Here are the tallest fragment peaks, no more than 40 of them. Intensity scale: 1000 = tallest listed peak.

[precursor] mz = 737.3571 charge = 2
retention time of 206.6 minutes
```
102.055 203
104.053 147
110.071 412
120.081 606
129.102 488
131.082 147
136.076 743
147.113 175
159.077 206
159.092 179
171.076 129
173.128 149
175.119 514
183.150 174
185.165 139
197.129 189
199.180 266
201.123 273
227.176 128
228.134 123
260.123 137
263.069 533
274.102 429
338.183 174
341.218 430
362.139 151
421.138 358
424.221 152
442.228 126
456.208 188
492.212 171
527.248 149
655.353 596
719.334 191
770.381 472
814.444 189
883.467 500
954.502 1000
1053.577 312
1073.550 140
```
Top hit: SADM(ox)VALDGFIYR
Est. probability: 80%
Competing matches: SADM(ox)VALDGFLYR, probability 20%
Observed mass: 1472.700 Da
Peaks accounted for (top candidate):
175.12  y1+
338.18  y2+
655.35  y5+
770.38  y6+
883.47  y7+
954.50  y8+
1053.58  y9+
159.08  b2+
274.10  b3+
421.14  b4+
456.21  b5-CH4SO+
527.25  b6-CH4SO+
131.08  a2+
263.07  internal-DM(ox)
362.14  internal-DM(ox)V
424.22  internal-FIY
104.05  imm M
120.08  imm F
136.08  imm Y

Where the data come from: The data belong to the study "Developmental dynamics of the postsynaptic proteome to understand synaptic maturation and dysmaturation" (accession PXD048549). The study covers Callithrix jacchus and Mus musculus. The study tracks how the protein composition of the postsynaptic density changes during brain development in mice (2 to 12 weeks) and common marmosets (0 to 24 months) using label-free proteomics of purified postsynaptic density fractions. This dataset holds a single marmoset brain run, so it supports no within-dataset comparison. Experimental condition: health: normal; time: adult; extract: postsynaptic density fraction. The protease used was trypsin. Recorded with HCD fragmentation (instrument: Q Exactive HF-X).